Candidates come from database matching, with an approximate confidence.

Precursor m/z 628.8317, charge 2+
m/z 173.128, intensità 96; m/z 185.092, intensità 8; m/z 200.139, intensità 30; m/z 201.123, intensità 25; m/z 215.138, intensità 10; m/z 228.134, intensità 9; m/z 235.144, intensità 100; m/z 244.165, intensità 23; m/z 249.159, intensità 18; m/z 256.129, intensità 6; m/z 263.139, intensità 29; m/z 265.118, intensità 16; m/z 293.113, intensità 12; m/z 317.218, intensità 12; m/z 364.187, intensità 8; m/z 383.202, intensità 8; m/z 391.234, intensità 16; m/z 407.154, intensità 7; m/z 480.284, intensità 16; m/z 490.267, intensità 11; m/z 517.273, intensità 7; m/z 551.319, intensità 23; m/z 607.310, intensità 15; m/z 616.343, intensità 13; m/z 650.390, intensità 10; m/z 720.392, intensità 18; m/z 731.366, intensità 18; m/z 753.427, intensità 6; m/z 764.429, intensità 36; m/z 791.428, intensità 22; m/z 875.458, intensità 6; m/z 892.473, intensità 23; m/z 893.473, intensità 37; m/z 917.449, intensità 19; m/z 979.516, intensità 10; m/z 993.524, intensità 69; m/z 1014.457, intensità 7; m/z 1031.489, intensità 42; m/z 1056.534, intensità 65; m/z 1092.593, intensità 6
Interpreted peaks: 317.22 is y3 +GLK; 480.28 is y4 +Y; 551.32 is y5 +A; 650.39 is y6 +V; 764.43 is y7 +N; 893.47 is y8 +E; 1056.53 is y9 +Y; 201.12 is b2 +SI; 364.19 is b3 +Y; 875.46 is y8-H2O; 173.13 is a2; 407.15 is int YEN
Leading candidate: SIYENVAYGLK, 0.99
Elemental formula: C58H89N13O18 | Calculated monoisotopic mass: 1255.6449 Da | Precursor error: +3.2 ppm | Bond coverage: 7 of 10 | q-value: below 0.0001 | Source protein: Phosphate import ATP-binding protein PstB (pstB, O67154) | Position in protein: 106-116 | Species: Aquifex aeolicus
Looks chimeric with: NINWDVVNER [z=2] - 228.13 is b2; 517.27 is y4; 616.34 is y5; 731.37 is y6; 917.45 is y7; 1031.49 is y8

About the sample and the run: Taxonomy: Aquifex aeolicus. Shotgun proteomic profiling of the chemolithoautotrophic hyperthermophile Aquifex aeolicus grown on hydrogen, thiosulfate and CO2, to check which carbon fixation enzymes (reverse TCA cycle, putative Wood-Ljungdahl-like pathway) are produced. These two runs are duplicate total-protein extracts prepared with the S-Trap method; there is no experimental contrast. Conditions of this sample: strain: VF5; material: cells; medium: SME mineral medium with thiosulfate under H2/CO2; time: late exponential phase; extract: total protein extract (5% SDS), S-Trap digestion. Proteolysis was carried out with trypsin. The mass spectrometer used was Q Exactive, with HCD as the fragmentation method.